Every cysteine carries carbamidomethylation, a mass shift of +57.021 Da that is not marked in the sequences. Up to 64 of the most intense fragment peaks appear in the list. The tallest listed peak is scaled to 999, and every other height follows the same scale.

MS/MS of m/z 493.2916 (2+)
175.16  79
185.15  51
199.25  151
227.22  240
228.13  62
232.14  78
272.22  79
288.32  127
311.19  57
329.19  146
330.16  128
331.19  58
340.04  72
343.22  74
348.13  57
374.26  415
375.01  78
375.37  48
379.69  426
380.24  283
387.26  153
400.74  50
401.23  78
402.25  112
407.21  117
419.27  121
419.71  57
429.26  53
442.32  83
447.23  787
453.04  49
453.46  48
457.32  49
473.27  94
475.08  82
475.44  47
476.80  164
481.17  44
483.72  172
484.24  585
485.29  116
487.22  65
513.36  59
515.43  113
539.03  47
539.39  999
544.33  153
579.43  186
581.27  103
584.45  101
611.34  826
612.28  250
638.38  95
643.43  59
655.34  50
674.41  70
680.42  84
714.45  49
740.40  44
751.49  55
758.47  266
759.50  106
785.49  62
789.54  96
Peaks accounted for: 175.16 -> y(1) +R; 232.14 -> y(2) +G; 402.25 -> y(4) +AV; 473.27 -> y(5) +A; 544.33 -> y(6) +A; 643.43 -> y(7) +V; 714.45 -> y(8) +A; 785.49 -> y(9) +A; 272.22 -> b(3) +SLA; 343.22 -> b(4) +A; 442.32 -> b(5) +V; 513.36 -> b(6) +A; 584.45 -> b(7) +A; 655.34 -> b(8) +A; 484.24 -> p-H2O++
Putative peptide: SLAAVAAAVGR
Reliability: highly likely
Also possible: FSLVPVAPR [less likely]
The fragments do not clearly separate these candidates.
Molecular formula: C42H76N14O13; Theoretical neutral mass: 984.5716 Da; Matched intensity: 18%; Backbone bonds with an ion: 9 of 10; Source protein: Importin N-terminal domain-containing protein (AB1Y20_016369, A0AB34IFQ8); Protein positions: 103-113; Species: Prymnesium parvum; Measured neutral mass: 984.569 Da

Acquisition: The sample is from Prymnesium parvum. Sample conditions: strain: 12B1; material: lyophilized cell pellet; extract: tryptic peptides (urea/SDS lysate). Enzyme: trypsin. Spectra from Orbitrap Fusion, fragmentation method CID. Low-resolution MS/MS; allow 0.5 m/z on fragment masses.